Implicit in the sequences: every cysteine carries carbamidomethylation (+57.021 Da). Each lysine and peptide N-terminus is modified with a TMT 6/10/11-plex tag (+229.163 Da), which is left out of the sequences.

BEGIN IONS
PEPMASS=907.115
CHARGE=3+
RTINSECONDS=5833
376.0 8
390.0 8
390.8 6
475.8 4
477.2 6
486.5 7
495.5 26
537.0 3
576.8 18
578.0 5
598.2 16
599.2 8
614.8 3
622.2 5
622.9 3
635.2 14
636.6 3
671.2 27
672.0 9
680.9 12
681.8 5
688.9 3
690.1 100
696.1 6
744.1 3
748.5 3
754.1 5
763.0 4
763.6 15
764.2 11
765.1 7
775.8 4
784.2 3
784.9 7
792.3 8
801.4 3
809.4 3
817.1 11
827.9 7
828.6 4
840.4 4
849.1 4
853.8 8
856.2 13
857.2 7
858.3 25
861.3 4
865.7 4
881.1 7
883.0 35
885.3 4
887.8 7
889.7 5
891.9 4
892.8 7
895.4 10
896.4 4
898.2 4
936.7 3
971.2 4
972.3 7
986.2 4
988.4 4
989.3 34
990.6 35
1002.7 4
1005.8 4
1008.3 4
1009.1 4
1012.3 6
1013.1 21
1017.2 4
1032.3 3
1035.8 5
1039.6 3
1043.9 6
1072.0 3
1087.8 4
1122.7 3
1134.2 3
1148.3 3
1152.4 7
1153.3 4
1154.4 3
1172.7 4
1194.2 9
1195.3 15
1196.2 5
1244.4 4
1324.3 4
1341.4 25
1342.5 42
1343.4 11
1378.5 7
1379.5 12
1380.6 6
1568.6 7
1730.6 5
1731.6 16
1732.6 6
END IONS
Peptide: TVS(ph)VPSEGQFPEYPQEGTTK - 60%; else TVSVPS(ph)EGQFPEYPQEGTTK - 25%; else T(ph)VSVPSEGQFPEYPQEGTTK - 15%
Too few site-determining ions to place the modification firmly.
Protein match: RAS protein activator like 2 (Rasal2, E9PW37); Observed mass: 2718.323 Da
What each peak is (top candidate): 376.0 y1; 477.2 y2; 576.8 y8^2; 598.2 b4-H3PO4; 599.2 b4-H3PO4 13C; 622.2 b10-H3PO4^2; 635.2 y4; 671.2 b10^2 or b11-H3PO4^2; 680.9 y10-H2O^2; 690.1 y10^2; 763.6 y11^2; 764.2 y5; 784.2 b12^2; 817.1 b13-H3PO4^2; 856.2 y13^2; 972.3 y7-NH3; 989.3 y7; 1012.3 y16^2; 1152.4 y8; 1153.3 y8 13C; 1195.3 y19^2; 1341.4 b10; 1378.5 y10; 1730.6 b13

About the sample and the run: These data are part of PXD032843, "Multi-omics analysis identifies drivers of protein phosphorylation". Biological source: Mus musculus. Conditions of this sample: strain: Collaborative Cross strains (mixed in multiplex); material: liver; treatment: fasted 6 hours; extract: Fe-NTA phosphopeptide enrichment; multiplexed samples: male and female mice of 58 Collaborative Cross strains plus pooled reference. The protease used was trypsin. Tandem mass spectra were obtained by CID. Expect fragment mass errors of up to 0.5 m/z.